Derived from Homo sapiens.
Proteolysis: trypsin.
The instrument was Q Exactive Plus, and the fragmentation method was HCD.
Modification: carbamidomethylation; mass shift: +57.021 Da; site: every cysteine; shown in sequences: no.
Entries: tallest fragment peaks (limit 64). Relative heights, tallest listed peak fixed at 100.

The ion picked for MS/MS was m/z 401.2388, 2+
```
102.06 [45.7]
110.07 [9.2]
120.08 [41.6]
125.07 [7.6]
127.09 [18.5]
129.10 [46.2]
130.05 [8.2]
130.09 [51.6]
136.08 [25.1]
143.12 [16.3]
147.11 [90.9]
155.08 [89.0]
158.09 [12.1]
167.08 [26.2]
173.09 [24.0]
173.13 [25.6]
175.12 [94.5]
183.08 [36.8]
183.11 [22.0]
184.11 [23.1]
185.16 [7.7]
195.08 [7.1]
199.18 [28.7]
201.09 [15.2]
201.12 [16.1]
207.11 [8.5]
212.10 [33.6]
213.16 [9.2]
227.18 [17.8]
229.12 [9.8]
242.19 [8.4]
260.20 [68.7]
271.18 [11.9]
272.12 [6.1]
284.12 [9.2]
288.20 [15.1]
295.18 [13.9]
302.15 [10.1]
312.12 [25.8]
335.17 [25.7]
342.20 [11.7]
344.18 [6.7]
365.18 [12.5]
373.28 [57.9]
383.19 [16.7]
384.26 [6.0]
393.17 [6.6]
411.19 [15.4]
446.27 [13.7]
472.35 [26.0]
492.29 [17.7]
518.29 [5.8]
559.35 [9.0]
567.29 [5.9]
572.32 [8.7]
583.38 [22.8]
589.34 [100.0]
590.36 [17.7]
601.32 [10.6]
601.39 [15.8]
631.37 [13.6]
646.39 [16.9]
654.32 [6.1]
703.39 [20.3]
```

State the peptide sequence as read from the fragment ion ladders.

Precursor m/z 401.2388, charge 2+, neutral mass 800.463 Da.

From the C-terminus, the y series, with water plus one proton (19.018) as its origin:
y1 147.11: +128.09 = K
y2 260.20: +113.09 = L/I
y3 373.28: +113.08 = L/I
y4 472.35: +99.07 = V
y5 601.39: +129.04 = E
Subtract the last y ion from the whole peptide (MH+): 200.08 = a gap (could be A + E, in either order)

Partial sequence: {200.08}EVLLK. Leu and Ile weigh the same, so both are written L.

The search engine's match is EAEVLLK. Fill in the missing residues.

EA accounts for the 200.08 gap (calc. 200.080).
The whole peptide comes to 800.464 Da, against 800.463 measured.

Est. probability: 0.99
Ions assigned: 147.11 -> y(1) | 260.20 -> y(2) | 373.28 -> y(3) | 472.35 -> y(4) | 601.39 -> y(5) | 201.09 -> b(2) | 129.10 -> y(1)-H2O | 130.09 -> y(1)-NH3 | 242.19 -> y(2)-H2O | 583.38 -> y(5)-H2O | 183.08 -> b(2)-H2O | 312.12 -> b(3)-H2O | 411.19 -> b(4)-H2O | 102.06 -> a(1) | 173.09 -> a(2) | 342.20 -> int EVL